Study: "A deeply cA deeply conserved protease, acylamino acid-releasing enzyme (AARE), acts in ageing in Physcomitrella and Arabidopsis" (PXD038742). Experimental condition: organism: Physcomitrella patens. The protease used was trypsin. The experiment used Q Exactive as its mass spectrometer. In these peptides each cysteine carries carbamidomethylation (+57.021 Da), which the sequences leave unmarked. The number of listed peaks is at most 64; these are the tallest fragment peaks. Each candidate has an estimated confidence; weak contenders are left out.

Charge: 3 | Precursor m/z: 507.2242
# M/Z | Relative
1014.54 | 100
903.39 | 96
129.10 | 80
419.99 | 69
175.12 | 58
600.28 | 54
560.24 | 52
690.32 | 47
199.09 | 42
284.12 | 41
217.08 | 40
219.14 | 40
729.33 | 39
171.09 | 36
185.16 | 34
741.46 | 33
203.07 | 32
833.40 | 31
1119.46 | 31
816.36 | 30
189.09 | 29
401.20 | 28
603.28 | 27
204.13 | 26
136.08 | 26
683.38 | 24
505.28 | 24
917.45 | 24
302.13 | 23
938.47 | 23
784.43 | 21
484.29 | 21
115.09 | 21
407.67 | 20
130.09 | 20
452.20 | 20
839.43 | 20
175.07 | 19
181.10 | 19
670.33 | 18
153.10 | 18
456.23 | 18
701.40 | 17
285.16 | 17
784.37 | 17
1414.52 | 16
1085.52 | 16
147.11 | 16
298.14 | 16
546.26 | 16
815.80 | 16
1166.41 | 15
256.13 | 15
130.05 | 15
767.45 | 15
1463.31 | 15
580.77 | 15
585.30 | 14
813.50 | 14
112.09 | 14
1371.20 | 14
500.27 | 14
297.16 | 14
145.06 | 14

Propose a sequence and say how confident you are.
{"DSVVSESSEGSHSGR": "99%"}

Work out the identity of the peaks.
| m/z | ion |
|---|---|
| 112.09 | immonium R-NH3 |
| 175.07 | a2 |
| 175.12 | y1 |
| 203.07 | b2 |
| 284.12 | b3-H2O |
| 302.13 | b3 |
| 401.20 | b4 |
| 452.20 | y9++ |
| 456.23 | y4 |
| 560.24 | y11++ |
| 600.28 | y6 |
| 729.33 | y7 |
| 816.36 | y8 |
| 903.39 | y9 |
| 1119.46 | y11 |

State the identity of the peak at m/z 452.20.
You are looking at y9++ at m/z 452.20, which corresponds to the last 9 residues (SSEGSHSGR), charge 2+.